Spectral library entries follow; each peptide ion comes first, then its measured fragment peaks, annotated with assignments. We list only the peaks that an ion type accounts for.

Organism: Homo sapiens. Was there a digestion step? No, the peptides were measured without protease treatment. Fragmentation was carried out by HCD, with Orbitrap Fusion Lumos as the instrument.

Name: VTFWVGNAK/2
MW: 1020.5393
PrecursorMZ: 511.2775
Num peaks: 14
120.081 53 Imm-F
129.102 64 y1-H2O
159.092 13 Imm-W
173.128 47 a2
183.113 17 b2-H2O
200.139 9 y2-H2O
201.123 35 b2
218.150 8 y2
330.181 16 b3-H2O
389.215 53 y4
488.283 84 y5
674.362 93 y6
821.431 100 y7
922.478 40 y8
Conf.: very strong, 99%

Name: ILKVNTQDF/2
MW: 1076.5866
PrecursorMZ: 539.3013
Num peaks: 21
120.081 63 Imm-F
166.086 80 y1
199.181 99 a2
227.175 35 b2
230.113 11 int(TQ)
242.186 8 int(LK)
263.103 13 y2-H2O
281.113 55 y2
345.140 9 int(TQD)
443.262 9 int(KVNT)
454.339 13 b4
459.183 10 int(NTQD)
568.382 18 b5
669.432 14 b6
779.477 9 b7-H2O
797.486 19 b7
834.402 26 y7-NH3
851.426 100 y7
912.521 33 b8
947.486 17 y8-NH3
964.510 49 y8
Conf.: very strong, 99%

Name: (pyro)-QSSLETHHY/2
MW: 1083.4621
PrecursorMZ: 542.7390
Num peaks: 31
110.071 26 Imm-H
136.076 42 Imm-Y
171.076 13 a2
173.128 35 int(SL-CO)
182.081 24 y1
201.123 16 int(SL)
239.113 8 int(TH)
243.134 13 int(LE)
268.093 8 b3-H2O
275.125 13 int(HH)
319.140 85 y2
334.644 13 y5-H2O(2+)
368.156 8 int(ETH)
371.193 50 a4
376.173 17 int(THH)
381.178 16 b4-H2O
399.188 25 b4
400.189 30 y6(2+)
434.703 8 y7-H2O(2+)
443.705 23 y7(2+)
456.200 28 y3
505.217 18 int(ETHH)
528.231 8 b5
533.733 24 precursor-H2O(2+)
557.247 82 y4
668.278 47 y5-H2O
686.289 100 y5
766.336 11 b7
799.374 20 y6
886.409 11 y7
903.391 17 b8
Conf.: very strong, 99%

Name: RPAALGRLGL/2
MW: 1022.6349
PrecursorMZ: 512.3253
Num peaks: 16
112.087 4 Imm-R-NH3
132.102 18 y1
189.123 8 y2
242.150 6 int(ALG)
353.212 5 b7-NH3(2+)
361.725 21 b7(2+)
434.275 8 y9(2+)
446.777 4 b9(2+)
503.319 44 precursor-H2O(2+)
503.813 100 precursor-NH3(2+)
699.451 4 y7
705.415 17 b7-NH3
770.490 7 y8
818.500 10 b8-NH3
867.542 69 y9
875.520 9 b9-NH3
Conf.: very strong, 99%

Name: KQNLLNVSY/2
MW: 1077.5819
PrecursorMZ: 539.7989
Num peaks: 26
136.076 45 Imm-Y
169.097 5 int(VS-H2O)
182.081 100 y1
186.123 9 int(NV-CO)
187.108 9 int(VS)
199.180 8 int(LL-CO)
214.118 10 int(NV)
227.175 5 int(LL)
228.134 13 int(NL)
251.103 11 y2-H2O
269.113 87 y2
299.189 6 b5(2+)
356.212 6 b6(2+)
440.749 5 b8-NH3(2+)
449.261 8 b8(2+)
467.261 6 b4-NH3
484.287 16 b4
597.370 27 b5
694.387 22 b6-NH3
711.415 56 b6
782.493 7 a7
793.454 15 b7-NH3
810.485 39 b7
879.502 5 b8-H2O
880.491 6 b8-NH3
897.517 18 b8
Conf.: very strong, 99%